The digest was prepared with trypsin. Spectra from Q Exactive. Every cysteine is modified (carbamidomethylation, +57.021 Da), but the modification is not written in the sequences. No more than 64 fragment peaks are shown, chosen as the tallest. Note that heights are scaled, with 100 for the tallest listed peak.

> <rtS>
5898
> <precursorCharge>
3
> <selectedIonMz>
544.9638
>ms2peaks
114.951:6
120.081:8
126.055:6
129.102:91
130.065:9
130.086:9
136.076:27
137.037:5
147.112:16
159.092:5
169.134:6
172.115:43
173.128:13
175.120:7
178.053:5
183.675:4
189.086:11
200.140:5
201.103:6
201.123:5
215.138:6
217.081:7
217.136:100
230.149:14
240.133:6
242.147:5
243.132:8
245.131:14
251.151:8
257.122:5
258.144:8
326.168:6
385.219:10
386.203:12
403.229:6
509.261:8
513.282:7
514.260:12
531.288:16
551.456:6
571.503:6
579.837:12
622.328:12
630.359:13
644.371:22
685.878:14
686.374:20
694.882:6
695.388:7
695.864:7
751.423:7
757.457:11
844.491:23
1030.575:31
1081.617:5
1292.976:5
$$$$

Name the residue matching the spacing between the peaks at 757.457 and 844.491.
Here the gap is 87.034, a match for serine (S) with its residue mass of 87.032.

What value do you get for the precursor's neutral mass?
1631.870 Da. Working: subtract the proton mass 1.00728 from the m/z, then multiply by 3.

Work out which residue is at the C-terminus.
The residue is lysine (K).

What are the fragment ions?
147.112 = y1, 403.229 = y3, 531.288 = y4, 644.371 = y5, 757.457 = y6, 844.491 = y7, 1030.575 = y8, 579.837 = y9++, 630.359 = y10++, 694.882 = y11++, 751.423 = y12++, 245.131 = b2, 129.102 = y1-H2O, 130.086 = y1-NH3, 258.144 = y2-NH3, 385.219 = y3-H2O, 386.203 = y3-NH3, 513.282 = y4-H2O, 514.260 = y4-NH3, 685.878 = y11-H2O++, 686.374 = y11-NH3++, 217.136 = a2, 173.128 = internal SL-CO, 201.123 = internal SL, 215.138 = internal LE-CO, 230.149 = internal TK, 243.132 = internal LE, 257.122 = internal QQ, 159.092 = imm W, 695.388 = y11++ isotope

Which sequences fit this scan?
1. MLETKWSLLQQQK, 99%

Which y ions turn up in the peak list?
y1, y3, y4, y5, y6, y7, y8, y9, y10, y11 and y12.